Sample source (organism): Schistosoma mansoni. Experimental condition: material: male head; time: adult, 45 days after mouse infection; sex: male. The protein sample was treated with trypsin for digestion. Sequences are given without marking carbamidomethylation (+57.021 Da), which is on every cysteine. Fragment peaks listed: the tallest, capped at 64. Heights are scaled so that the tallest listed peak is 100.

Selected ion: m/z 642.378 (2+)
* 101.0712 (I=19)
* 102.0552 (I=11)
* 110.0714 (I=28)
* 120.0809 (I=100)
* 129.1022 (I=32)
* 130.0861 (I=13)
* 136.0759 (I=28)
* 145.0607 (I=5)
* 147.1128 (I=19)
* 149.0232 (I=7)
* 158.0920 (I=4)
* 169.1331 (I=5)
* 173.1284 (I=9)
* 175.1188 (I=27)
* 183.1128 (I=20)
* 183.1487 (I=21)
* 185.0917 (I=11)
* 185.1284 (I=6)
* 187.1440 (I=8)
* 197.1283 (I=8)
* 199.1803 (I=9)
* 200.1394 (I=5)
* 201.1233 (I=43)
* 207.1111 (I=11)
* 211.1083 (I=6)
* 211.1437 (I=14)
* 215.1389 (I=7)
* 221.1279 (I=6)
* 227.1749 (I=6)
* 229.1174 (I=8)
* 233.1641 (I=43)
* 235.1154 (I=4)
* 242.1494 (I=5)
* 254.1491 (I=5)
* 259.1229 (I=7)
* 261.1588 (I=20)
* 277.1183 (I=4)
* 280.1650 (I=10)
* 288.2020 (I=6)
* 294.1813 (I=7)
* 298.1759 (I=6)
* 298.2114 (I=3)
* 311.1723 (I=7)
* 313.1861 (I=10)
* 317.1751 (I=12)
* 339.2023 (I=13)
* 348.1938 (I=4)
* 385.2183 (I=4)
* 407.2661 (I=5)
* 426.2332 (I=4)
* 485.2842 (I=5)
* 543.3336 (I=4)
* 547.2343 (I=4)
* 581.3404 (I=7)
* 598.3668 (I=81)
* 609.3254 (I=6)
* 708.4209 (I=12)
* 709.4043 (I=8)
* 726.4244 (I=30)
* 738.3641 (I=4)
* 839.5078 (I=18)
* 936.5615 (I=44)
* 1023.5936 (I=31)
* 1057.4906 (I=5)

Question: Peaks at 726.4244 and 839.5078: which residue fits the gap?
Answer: Delta = 113.0834; match: leucine or isoleucine (L/I) (residue mass 113.0841).

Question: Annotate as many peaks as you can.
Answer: 101.0712: imm(Q), 120.0809: imm(F), 158.0920: y1-NH3, 169.1331: internal-PV-CO, 173.1284: internal-LS-CO, 175.1188: y1, 183.1128: internal-LS-H2O, 183.1487: internal-PL-CO, 185.0917: internal-SP, 197.1283: internal-PV, 201.1233: internal-LS, 211.1437: internal-PL, 233.1641: a2, 242.1494: internal-LQ, 261.1588: b2, 280.1650: internal-LSP-H2O, 288.2020: y2, 298.1759: internal-LSP, 311.1723: internal-PVN, 339.2023: internal-PLQ, 348.1938: b3, 385.2183: y3-NH3, 426.2332: internal-SPLQ, 581.3404: y5-NH3, 598.3668: y5, 709.4043: y6-NH3, 726.4244: y6, 839.5078: y7, 936.5615: y8, 1023.5936: y9

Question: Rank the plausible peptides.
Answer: FLSPLQPVNIR [very high]